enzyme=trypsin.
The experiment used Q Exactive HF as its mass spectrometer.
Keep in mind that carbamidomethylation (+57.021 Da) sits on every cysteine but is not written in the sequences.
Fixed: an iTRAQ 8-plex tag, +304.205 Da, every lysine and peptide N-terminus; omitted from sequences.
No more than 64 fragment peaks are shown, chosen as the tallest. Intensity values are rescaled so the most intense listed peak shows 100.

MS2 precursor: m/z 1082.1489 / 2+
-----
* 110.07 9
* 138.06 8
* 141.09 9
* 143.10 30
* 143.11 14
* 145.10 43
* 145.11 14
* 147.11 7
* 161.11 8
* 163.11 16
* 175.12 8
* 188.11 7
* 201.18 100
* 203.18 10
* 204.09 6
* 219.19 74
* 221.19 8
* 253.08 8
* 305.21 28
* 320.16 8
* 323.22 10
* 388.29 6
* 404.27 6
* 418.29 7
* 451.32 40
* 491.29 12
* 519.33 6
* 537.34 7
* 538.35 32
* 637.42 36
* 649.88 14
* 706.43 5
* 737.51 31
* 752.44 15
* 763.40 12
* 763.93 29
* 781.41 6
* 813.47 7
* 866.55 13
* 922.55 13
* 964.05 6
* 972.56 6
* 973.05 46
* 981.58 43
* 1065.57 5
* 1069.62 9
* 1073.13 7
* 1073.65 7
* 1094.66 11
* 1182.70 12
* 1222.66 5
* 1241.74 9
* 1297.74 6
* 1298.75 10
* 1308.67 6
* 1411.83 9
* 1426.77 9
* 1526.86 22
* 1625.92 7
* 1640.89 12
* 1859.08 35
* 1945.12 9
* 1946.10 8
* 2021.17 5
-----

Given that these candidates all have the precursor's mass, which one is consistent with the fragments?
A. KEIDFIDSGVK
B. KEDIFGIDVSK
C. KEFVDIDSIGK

B, i.e. KEDIFGIDVSK.

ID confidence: 99%
Explained peaks: y1 451.32, y2 538.35, y3 637.42, b6^2 649.88, b7^2 706.43, b1 737.51, y4 752.44, b8^2 763.93, b9^2 813.47, b2 866.55, y6 922.55, b3 981.58, y7 1069.62, precursor-H2O^2 1073.13, b4 1094.66, y8 1182.70, b5 1241.74, y9 1297.74, b6 1298.75, b7 1411.83, y10 1426.77, b8 1526.86, b9 1625.92